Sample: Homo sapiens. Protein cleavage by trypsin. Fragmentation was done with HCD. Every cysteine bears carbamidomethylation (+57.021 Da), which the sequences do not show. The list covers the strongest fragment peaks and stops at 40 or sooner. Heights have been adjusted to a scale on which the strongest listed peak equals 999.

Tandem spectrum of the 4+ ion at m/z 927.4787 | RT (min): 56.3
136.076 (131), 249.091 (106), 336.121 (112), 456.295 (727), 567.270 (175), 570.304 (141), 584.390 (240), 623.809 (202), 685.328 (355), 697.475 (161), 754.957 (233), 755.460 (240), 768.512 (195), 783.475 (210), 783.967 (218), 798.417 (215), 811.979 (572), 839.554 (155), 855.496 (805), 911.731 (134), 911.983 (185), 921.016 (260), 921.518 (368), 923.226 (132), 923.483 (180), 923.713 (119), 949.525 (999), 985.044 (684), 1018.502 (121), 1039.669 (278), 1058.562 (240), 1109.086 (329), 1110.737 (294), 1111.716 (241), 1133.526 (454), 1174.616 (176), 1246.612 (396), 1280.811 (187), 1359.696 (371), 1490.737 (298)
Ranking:
* GRDGAIDLGYDLLMTM[Oxidation]AGMSGGPMGLAISAALKPALR (confident, 98%)
Mods: oxidation on M16
Calculated monoisotopic mass: 3705.8715 Da
Bonds covered: 22 of 36
Organism: Homo sapiens
Measured neutral mass: 3705.886 Da
Order taken from the database: G1-I6, G9-Y10, P23-M24, G25-A27, I28-S29, P34-R37
Annotation: 136.08 [immonium Y], 249.09 [int TM[Oxidation]], 336.12 [int GYD], 456.30 [y4], 567.27 [b11++], 570.30 [b6], 584.39 [y5], 623.81 [b12++], 685.33 [b7], 697.48 [y6], 754.96 [y15++], 755.46 [y15++ 13C], 768.51 [y7], 798.42 [b8], 811.98 [y17++], 839.55 [y8], 855.50 [y18++], 921.02 [y19++], 921.52 [y19++ 13C], 923.23 [parent-NH3++++], 923.48 [parent-NH3++++ 13C], 949.53 [y20++], 985.04 [y21++], 1018.50 [b10], 1039.67 [y10], 1058.56 [y22++], 1109.09 [y23++], 1133.53 [b11], 1174.62 [y24++], 1246.61 [b12], 1280.81 [y13], 1359.70 [b13], 1490.74 [b14]